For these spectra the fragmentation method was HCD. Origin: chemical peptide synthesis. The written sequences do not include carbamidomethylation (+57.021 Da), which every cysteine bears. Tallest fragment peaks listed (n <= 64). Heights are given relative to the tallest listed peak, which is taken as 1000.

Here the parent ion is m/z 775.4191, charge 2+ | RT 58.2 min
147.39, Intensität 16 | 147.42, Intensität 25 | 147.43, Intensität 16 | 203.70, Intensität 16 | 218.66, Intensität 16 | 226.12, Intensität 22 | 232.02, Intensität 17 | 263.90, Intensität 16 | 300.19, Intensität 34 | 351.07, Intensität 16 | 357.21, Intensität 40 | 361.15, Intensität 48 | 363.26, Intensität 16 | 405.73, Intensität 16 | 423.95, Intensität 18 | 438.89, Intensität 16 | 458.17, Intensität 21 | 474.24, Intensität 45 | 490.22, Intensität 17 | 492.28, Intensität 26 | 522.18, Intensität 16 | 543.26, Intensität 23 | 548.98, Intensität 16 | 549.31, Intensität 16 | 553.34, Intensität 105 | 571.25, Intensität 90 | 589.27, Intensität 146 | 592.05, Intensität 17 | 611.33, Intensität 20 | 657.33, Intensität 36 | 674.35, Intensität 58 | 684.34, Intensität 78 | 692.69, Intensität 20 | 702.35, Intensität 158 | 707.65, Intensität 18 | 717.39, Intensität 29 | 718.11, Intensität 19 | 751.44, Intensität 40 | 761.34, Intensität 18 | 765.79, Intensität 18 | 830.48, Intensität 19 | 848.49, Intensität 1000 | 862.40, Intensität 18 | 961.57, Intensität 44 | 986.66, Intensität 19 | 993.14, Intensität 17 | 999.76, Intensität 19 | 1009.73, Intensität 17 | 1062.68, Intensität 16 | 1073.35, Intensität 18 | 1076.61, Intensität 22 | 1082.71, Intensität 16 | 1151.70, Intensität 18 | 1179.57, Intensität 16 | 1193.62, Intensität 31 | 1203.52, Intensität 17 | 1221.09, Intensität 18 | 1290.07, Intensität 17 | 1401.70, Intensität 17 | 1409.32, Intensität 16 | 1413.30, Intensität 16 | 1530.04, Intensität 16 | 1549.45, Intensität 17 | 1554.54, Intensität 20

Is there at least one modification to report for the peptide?
No reportable modification.

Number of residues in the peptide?
Residues: 15.

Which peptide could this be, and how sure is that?
SCLLDLPPTPVGPAL [high]

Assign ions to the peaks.
226.12 is internal GPA | 300.19 is y3+ | 357.21 is y4+ | 361.15 is b3+ | 474.24 is b4+ | 492.28 is internal PPTPV | 549.31 is internal PPTPVG | 553.34 is y6+ | 571.25 is b5-H2O+ | 589.27 is b5+ | 674.35 is a6+ | 684.34 is b6-H2O+ | 702.35 is b6+ | 751.44 is y8+ | 830.48 is y9-H2O+ | 848.49 is y9+ | 961.57 is y10+ | 1076.61 is y11+ | 1193.62 is b11+

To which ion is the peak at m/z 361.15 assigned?
The ion b3+ gives the peak at m/z 361.15; it corresponds to the first 3 residues (SCL), charge 1+.

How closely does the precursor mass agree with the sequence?
Against the calculated m/z of 775.4184, the error is +1.0 ppm.